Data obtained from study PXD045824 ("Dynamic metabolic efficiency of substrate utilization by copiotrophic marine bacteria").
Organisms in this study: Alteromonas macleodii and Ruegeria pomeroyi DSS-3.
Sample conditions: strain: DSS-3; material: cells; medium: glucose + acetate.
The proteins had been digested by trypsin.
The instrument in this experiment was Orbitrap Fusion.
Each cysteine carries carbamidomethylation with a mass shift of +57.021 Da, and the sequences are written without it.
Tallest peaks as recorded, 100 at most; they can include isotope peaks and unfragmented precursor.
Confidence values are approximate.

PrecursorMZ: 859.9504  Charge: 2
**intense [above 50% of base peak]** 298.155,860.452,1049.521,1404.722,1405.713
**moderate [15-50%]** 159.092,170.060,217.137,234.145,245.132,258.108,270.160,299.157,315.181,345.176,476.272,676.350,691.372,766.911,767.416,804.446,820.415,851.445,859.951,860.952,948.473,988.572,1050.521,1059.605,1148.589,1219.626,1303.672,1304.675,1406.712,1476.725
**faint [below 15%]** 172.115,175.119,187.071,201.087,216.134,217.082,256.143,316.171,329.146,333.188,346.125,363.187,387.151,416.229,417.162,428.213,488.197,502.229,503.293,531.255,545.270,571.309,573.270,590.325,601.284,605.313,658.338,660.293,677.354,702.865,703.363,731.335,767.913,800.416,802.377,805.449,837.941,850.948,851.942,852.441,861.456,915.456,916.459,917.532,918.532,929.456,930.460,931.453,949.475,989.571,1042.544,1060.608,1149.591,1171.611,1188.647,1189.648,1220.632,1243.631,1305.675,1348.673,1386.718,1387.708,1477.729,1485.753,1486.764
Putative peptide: WKTDEAAIKAELESK (0.99)
Monoisotopic mass: 1717.8887 Da
Intensity explained: 55%
Protein: D-xylose-binding periplasmic protein (xylF, Q5LV41)
Species: Ruegeria pomeroyi
What each peak is:
- imm(W), 159.092
- internal-EA, 201.087
- y2-H2O, 216.134
- internal-TD, 217.082
- y2, 234.145
- b2-NH3, 298.155
- b2-NH3 M+1, 299.157
- b2, 315.181
- y3-H2O, 345.176
- internal-TDE, 346.125
- y3, 363.187
- internal-DEAA, 387.151
- b3, 416.229
- internal-TDEA, 417.162
- y4, 476.272
- b4, 531.255
- y5, 605.313
- y6-H2O, 658.338
- b5, 660.293
- y6, 676.350
- y6 M+1, 677.354
- y13++, 702.865
- y13++ M+1, 703.363
- b6, 731.335
- y14++, 766.911
- y14++ M+1, 767.416
- y14++ M+2, 767.913
- b7, 802.377
- y7, 804.446
- y7 M+1, 805.449
- parent-H2O++, 850.948
- parent-NH3++, 851.445
- parent-NH3++ M+1, 851.942
- parent-NH3++ M+2, 852.441
- parent++, 859.951
- parent++ M+1, 860.452
- parent++ M+2, 860.952
- parent++ M+3, 861.456
- b8, 915.456
- b8 M+1, 916.459
- y8, 917.532
- y8 M+1, 918.532
- y9, 988.572
- y9 M+1, 989.571
- y10, 1059.605
- y10 M+1, 1060.608
- y11-NH3, 1171.611
- y11, 1188.647
- y11 M+1, 1189.648
- b11, 1243.631
- y12, 1303.672
- y12 M+1, 1304.675
- y12 M+2, 1305.675
- y13-H2O, 1386.718
- y13, 1404.722
- b13, 1485.753
- b13 M+1, 1486.764
Likely also present: MLAGEAVTQETSGLSAR, 2+, precursor 860.92. Ions: y1 175.119, b2 245.132, b3 316.171, y3 333.188, b5 502.229, y5 503.293, b6 573.270, y6 590.325, y7 691.372, y8 820.415, y9 948.473, y10 1049.521, y11 1148.589, y12 1219.626, y13 1348.673, y15 1476.725